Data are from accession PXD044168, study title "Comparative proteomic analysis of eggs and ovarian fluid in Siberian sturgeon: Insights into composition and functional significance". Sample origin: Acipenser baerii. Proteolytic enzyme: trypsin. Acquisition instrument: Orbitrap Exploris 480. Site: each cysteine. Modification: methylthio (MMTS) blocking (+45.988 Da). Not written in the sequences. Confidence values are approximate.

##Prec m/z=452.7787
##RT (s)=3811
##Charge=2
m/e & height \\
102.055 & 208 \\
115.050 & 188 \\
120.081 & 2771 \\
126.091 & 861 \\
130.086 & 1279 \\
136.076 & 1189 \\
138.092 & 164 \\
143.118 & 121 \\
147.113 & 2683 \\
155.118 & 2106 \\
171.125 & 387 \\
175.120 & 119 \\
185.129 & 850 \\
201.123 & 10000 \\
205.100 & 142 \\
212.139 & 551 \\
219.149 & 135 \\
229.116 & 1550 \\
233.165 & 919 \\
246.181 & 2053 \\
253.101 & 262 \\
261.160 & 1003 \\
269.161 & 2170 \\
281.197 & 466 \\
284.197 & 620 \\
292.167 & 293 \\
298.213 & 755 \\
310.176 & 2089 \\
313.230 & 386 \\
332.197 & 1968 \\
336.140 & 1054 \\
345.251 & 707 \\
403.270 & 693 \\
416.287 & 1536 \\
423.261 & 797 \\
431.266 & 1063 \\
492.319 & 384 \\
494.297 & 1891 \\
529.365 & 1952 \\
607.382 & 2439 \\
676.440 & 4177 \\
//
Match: DLFLAVVK (99%)
Chemical formula: C44H73N9O11
Monoisotopic mass: 903.5430 Da
Precursor mass error: -0.1 ppm
Observed mass: 903.543 Da
Assigned peaks:
- 201.123: a2
- 676.440: y6
- 120.081: immonium F
- 147.113: y1
- 246.181: y2
- 332.197: internal FLA
- 529.365: y5
- 229.116: b2
- 416.287: y4
- 130.086: y1-NH3
- 431.266: internal FLAV
- 261.160: internal LF
- 233.165: internal LF-CO
- 185.129: internal LA
- 345.251: y3
- 284.197: internal LAV